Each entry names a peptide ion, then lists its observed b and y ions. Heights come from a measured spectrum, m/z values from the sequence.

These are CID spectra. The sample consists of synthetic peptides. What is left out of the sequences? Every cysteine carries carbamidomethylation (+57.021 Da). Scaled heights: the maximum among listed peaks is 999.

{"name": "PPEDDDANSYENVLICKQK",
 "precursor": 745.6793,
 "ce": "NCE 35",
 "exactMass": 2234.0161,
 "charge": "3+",
 "peak_list": [[275.171,58,"y2+"],[324.155,81,"b3+"],[338.694,35,"y5++"],[395.236,163,"y6++"],[403.266,93,"y3+"],[439.182,116,"b4+"],[444.770,81,"y7++"],[501.792,163,"y8++"],[554.209,174,"b5+"],[563.297,476,"y4+"],[566.313,151,"y9++"],[647.845,105,"y10++"],[669.236,302,"b6+"],[676.381,709,"y5+"],[691.361,93,"y11++"],[740.273,81,"b7+"],[783.901,337,"y13++"],[789.465,999,"y6+"],[841.414,151,"y14++"],[854.316,256,"b8+"],[888.534,232,"y7+"],[898.928,244,"y15++"],[941.348,267,"b9+"],[956.441,209,"y16++"],[980.933,186,"b17++"],[1002.576,209,"y8+"],[1020.963,302,"y17++"],[1044.963,232,"b18++"],[1069.489,627,"y18++"],[1104.412,139,"b10+"],[1131.619,186,"y9+"],[1233.454,198,"b11+"],[1294.682,23,"y10+"],[1347.497,151,"b12+"],[1446.566,58,"b13+"],[1559.650,23,"b14+"],[1672.734,23,"b15+"]]}

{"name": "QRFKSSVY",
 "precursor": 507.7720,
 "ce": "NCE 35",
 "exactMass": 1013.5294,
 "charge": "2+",
 "peak_list": [[182.081,250,"y1+"],[281.150,150,"y2+"],[285.167,200,"b2+"],[292.158,125,"y5++"],[324.185,75,"b5++"],[367.701,25,"b6++"],[368.182,100,"y3+"],[417.235,999,"b7++"],[432.235,200,"b3+"],[443.743,50,"y7++"],[455.214,75,"y4+"],[560.330,599,"b4+"],[583.309,50,"y5+"],[647.362,200,"b5+"],[730.377,75,"y6+"],[734.394,125,"b6+"],[833.463,200,"b7+"]]}

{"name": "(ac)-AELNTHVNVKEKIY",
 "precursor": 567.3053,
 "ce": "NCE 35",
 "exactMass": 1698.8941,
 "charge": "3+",
 "peak_list": [[182.081,50,"y1+"],[243.098,170,"b2+"],[295.165,50,"y2+"],[340.703,20,"y5++"],[356.182,60,"b3+"],[390.237,20,"y6++"],[423.260,10,"y3+"],[447.258,70,"y7++"],[470.225,10,"b4+"],[496.792,90,"y8++"],[510.759,20,"b9++"],[552.303,60,"y4+"],[574.807,20,"b10++"],[615.846,310,"y10++"],[639.328,150,"b11++"],[672.867,999,"y11++"],[680.398,70,"y5+"],[703.375,120,"b12++"],[708.331,20,"b6+"],[729.409,759,"y12++"],[759.917,280,"b13++"],[779.466,20,"y6+"],[793.930,440,"y13++"],[807.400,30,"b7+"],[893.509,40,"y7+"],[921.442,20,"b8+"],[992.578,20,"y8+"],[1020.511,30,"b9+"]]}

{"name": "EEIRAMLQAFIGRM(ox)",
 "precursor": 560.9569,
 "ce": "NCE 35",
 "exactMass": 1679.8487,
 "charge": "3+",
 "peak_list": [[166.053,10,"y1+"],[246.634,50,"y4++"],[320.168,150,"y5++"],[322.154,50,"y2+"],[355.686,100,"y6++"],[365.681,10,"b6++"],[379.176,999,"y3+"],[419.716,110,"y7++"],[422.223,70,"b7++"],[476.258,110,"y8++"],[486.253,200,"b8++"],[492.260,779,"y4+"],[521.771,639,"b9++"],[528.278,20,"b4+"],[541.778,200,"y9++"],[577.296,20,"y10++"],[595.305,699,"b10++"],[599.315,20,"b5+"],[639.328,629,"y5+"],[651.847,659,"b11++"],[655.347,30,"y11++"],[680.358,60,"b12++"],[710.365,400,"y6+"],[711.889,390,"y12++"],[730.355,70,"b6+"],[758.409,340,"b13++"],[776.410,10,"y13++"],[838.424,70,"y7+"],[843.439,110,"b7+"],[951.508,10,"y8+"],[971.498,30,"b8+"],[1042.535,80,"b9+"],[1189.603,30,"b10+"]]}

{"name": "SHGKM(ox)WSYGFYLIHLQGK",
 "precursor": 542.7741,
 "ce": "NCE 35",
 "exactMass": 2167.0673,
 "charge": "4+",
 "peak_list": [[204.134,100,"y2+"],[225.098,250,"b2+"],[282.120,50,"b3+"],[291.672,300,"y5++"],[332.193,100,"y3+"],[348.214,100,"y6++"],[350.820,50,"b9+++"],[372.168,100,"b6++"],[404.756,50,"y7++"],[410.215,100,"b4+"],[415.684,100,"b7++"],[445.277,300,"y4+"],[446.912,150,"y11+++"],[454.197,100,"b11+++"],[486.287,400,"y8++"],[491.892,50,"b12+++"],[497.216,150,"b8++"],[525.727,549,"b9++"],[529.587,999,"b13+++"],[537.949,500,"y13+++"],[559.821,100,"y9++"],[575.273,150,"b14+++"],[582.336,500,"y5+"],[588.332,300,"y10++"],[599.261,150,"b10++"],[629.659,150,"y15+++"],[648.666,699,"y16+++"],[655.654,100,"b16+++"],[669.864,549,"y11++"],[674.661,100,"b17+++"],[680.793,200,"b11++"],[694.352,100,"y17+++"],[695.420,300,"y6+"],[713.380,350,"y12++"],[737.335,350,"b12++"],[793.877,150,"b13++"],[806.420,100,"y13++"],[808.504,100,"y7+"],[879.937,100,"y14++"],[971.567,50,"y8+"]]}

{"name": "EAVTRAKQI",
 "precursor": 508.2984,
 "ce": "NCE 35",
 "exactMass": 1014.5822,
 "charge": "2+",
 "peak_list": [[201.087,71,"b2+"],[260.160,143,"y2+"],[300.155,14,"b3+"],[358.724,29,"y6++"],[378.722,29,"b7++"],[388.255,43,"y3+"],[401.203,14,"b4+"],[408.259,157,"y7++"],[442.751,999,"b8++"],[443.777,200,"y8++"],[459.293,71,"y4+"],[557.304,57,"b5+"],[615.394,71,"y5+"],[628.341,86,"b6+"],[716.441,228,"y6+"],[756.436,799,"b7+"],[815.510,128,"y7+"]]}